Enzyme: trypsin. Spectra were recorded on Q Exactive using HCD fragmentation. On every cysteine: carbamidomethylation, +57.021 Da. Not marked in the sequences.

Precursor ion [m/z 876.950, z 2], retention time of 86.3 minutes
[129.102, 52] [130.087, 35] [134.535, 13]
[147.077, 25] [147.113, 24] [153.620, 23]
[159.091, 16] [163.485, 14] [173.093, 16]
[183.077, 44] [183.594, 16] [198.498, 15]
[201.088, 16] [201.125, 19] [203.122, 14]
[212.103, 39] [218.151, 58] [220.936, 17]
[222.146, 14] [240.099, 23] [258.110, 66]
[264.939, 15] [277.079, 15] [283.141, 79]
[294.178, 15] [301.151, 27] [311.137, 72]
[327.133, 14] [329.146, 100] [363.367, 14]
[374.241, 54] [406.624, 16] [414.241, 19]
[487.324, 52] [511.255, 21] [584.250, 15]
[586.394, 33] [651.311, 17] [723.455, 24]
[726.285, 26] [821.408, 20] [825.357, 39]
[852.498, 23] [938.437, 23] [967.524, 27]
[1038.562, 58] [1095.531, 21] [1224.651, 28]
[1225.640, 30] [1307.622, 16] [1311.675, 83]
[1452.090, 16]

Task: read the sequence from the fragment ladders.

In neutral form, the 2+ precursor at m/z 876.950 has a mass of 1751.885 Da.

y ladder from the C-terminus, baseline water + proton = 19.018:
y1 147.113: +128.095 = K
y2 218.151: +71.038 = A
y? 374.241: +156.090 = a gap that fits R, or G + V (order open)
y? 487.324: +113.083 = L/I
y? 586.394: +99.070 = V
y? 723.455: +137.061 = H
y? 852.498: +129.043 = E
y? 967.524: +115.026 = D
y? 1038.562: +71.038 = A
y? 1224.651: +186.089 = W
y? 1311.675: +87.024 = S
The gap from the last y ion to the whole peptide (MH+) is 441.22, which corresponds to a stretch of undetermined residues

b ions read from the N-terminal end; the starting point is a proton (1.007):
b2 201.088: +200.081 = a gap that fits A + E (order open)
b3 258.110: +57.022 = G
b4 329.146: +71.036 = A

From b 329.146, y 1311.675 and the neutral mass: 113.08 = L/I

What the steps support is [200.081 Da]GALSWADEHVL[156.090 Da]AK; they leave the rest open. L is written for L/I.

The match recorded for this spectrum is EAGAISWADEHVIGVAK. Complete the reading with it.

200.081 Da is EA, whose residues add up to 200.080.
156.090 Da is GV, whose residues add up to 156.090.
Its calculated mass is 1751.884 Da, and the precursor gives 1751.885.

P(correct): 0.99
Peak assignments:
147.113  y1
218.151  y2
374.241  y4
487.324  y5
586.394  y6
723.455  y7
852.498  y8
967.524  y9
1038.562  y10
1224.651  y11
1311.675  y12
201.088  b2
258.110  b3
329.146  b4
129.102  y1-18
130.087  y1-17
201.125  y2-17
183.077  b2-18
240.099  b3-18
311.137  b4-18
511.255  b6-18
173.093  a2
301.151  a4
159.091  immonium W